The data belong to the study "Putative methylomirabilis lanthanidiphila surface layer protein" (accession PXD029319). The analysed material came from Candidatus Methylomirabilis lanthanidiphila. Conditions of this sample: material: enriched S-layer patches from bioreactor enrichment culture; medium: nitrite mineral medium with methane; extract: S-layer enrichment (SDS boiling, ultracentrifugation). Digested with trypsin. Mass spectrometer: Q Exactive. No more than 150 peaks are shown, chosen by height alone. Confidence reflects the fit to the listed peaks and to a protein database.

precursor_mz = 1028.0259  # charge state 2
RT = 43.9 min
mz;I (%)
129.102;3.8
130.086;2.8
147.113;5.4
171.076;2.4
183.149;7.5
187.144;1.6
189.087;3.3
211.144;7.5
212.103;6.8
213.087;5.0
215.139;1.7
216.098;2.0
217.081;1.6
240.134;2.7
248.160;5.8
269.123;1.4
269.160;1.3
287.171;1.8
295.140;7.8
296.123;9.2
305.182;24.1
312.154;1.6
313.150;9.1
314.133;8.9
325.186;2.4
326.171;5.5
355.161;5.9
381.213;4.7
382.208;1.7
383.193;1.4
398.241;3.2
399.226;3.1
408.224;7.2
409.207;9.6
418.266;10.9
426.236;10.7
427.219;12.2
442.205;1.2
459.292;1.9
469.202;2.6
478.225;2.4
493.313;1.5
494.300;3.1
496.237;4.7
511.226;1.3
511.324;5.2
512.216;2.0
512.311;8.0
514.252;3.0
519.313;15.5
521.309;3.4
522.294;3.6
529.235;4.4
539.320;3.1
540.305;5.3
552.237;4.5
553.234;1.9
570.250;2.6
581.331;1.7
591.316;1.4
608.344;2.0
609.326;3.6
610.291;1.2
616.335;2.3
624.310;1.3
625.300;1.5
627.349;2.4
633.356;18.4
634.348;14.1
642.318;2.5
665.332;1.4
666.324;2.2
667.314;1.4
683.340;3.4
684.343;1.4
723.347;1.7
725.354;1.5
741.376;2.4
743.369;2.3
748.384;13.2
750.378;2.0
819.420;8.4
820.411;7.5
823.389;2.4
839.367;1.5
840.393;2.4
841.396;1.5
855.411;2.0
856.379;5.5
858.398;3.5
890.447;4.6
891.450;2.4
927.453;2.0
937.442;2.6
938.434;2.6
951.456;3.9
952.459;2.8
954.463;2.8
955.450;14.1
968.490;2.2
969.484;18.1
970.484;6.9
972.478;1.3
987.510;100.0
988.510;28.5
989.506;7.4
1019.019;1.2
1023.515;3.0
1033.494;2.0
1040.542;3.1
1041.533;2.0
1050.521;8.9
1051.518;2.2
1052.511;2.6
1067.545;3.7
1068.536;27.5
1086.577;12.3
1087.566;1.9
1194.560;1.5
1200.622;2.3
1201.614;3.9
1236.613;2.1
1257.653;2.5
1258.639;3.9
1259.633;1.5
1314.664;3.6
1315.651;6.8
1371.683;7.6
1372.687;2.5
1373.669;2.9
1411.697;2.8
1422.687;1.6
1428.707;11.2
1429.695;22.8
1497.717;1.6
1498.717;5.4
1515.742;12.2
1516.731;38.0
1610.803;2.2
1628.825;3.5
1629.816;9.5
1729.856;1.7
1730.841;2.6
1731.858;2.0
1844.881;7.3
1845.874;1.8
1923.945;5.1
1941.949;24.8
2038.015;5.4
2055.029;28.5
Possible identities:
  LPN[+0.9840]TLSGGGGNVPAADNTLGTK | about even, 55%
Precursor neutral mass: 2054.037 Da
Fragment annotation: 147.113 y1, 248.160 y2, 305.182 y3, 418.266 y4, 519.313 y5, 633.356 y6, 748.384 y7, 819.420 y8, 987.510 y10, 1086.577 y11, 1200.622 y12, 1257.653 y13, 1314.664 y14, 1371.683 y15, 1428.707 y16, 1515.742 y17, 1628.825 y18, 1729.856 y19, 1844.881 y20, 1941.949 y21, 211.144 b2, 326.171 b3, 427.219 b4, 540.305 b5, 741.376 b8, 1068.536 b12, 1236.613 b14, 1422.687 b16, 129.102 y1-18, 130.086 y1-17, 287.171 y3-18, 616.335 y6-17, 1497.717 y17-18, 1498.717 y17-17, 1610.803 y18-18, 1923.945 y21-18, 409.207 b4-18, 522.294 b5-18, 609.326 b6-18, 951.456 b11-18, 1050.521 b12-18, 183.149 a2, 399.226 a4, 512.311 a5, 1040.542 a12, 1019.019 prec-18^2, 2055.029 prec, 187.144 internal-TL-28, 189.087 internal-N[+0.9840]T-28, 213.087 internal-PN[+0.9840], 215.139 internal-TL, 216.098 internal-NT, 217.081 internal-N[+0.9840]T, 240.134 internal-PAA, 296.123 internal-PN[+0.9840]T-18, 314.133 internal-PN[+0.9840]T, 355.161 internal-PAAD, 382.208 internal-NVPA, 469.202 internal-PAADN, 514.252 internal-PN[+0.9840]TLS, 570.250 internal-PAADNT, 952.459 b11-18 iso1, 988.510 y10 iso1, 989.506 y10 iso2, 1051.518 b12-18 iso1, 1372.687 y15 iso1, 1845.874 y20 iso1